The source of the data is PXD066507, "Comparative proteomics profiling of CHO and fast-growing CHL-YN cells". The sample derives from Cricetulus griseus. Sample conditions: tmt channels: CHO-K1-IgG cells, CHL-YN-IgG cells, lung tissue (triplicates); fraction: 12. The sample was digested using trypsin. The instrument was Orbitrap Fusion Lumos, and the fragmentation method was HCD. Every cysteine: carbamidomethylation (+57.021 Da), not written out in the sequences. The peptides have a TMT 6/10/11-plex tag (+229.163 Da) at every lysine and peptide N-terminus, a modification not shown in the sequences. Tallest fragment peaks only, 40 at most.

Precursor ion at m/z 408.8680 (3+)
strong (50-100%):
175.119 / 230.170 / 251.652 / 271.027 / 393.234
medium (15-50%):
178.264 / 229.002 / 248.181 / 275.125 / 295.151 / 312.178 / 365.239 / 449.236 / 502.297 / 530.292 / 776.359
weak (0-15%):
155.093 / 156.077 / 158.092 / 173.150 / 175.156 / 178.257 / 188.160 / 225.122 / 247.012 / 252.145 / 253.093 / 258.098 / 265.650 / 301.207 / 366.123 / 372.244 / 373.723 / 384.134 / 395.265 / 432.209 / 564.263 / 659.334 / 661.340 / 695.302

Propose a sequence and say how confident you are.
YHMDHHR (very strong)

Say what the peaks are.
230.170	whole tag
175.119	y1
393.234	b1
449.236	y3
365.239	a1
530.292	b2
312.178	y2
502.297	a2
295.151	y2-17
275.125	int HH
776.359	b4
564.263	y4
158.092	y1-17
225.122	y3^2+
695.302	y5
432.209	y3-17
253.093	int DH
265.650	b2^2+
384.134	int HMD

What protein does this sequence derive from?
Sphingolipid delta(4)-desaturase DES1 (I79_000048, G3GRA5), residues 44 to 50 (shared; other genes: 3).